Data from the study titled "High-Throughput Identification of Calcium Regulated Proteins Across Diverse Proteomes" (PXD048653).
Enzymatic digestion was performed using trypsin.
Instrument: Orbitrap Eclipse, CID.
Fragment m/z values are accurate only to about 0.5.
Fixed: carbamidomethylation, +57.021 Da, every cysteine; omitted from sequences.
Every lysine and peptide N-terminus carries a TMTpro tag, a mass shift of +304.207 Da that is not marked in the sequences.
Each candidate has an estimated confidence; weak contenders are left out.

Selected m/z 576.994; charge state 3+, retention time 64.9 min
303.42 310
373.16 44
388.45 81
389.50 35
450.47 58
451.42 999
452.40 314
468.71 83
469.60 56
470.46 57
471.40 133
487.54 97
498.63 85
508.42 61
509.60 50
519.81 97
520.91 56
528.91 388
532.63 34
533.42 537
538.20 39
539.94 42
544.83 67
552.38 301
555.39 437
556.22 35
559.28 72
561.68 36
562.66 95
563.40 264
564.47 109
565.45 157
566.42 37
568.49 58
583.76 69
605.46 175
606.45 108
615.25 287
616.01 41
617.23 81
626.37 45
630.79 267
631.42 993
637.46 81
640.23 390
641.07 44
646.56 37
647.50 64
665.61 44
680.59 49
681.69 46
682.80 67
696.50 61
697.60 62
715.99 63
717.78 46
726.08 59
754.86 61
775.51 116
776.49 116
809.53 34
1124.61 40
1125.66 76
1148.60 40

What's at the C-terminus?
Lysine (K).

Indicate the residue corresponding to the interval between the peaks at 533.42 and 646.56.
A gap of 113.14 fits leucine or isoleucine (L/I), residue mass 113.08.

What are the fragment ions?
451.42 y1 +K, 665.61 y3 +TI, 533.42 b2 +VE, 646.56 b3 +L, 775.51 b4 +E, 388.45 b4²⁺, 640.23 b8²⁺, 647.50 y3-H2O, 468.71 b5²⁺ or y5-H2O²⁺, 452.40 y1 13C

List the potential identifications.
VELECETIK (99%)

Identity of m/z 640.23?
It is b8²⁺ at m/z 640.23: the first 8 residues (VELECETI), charge 2+.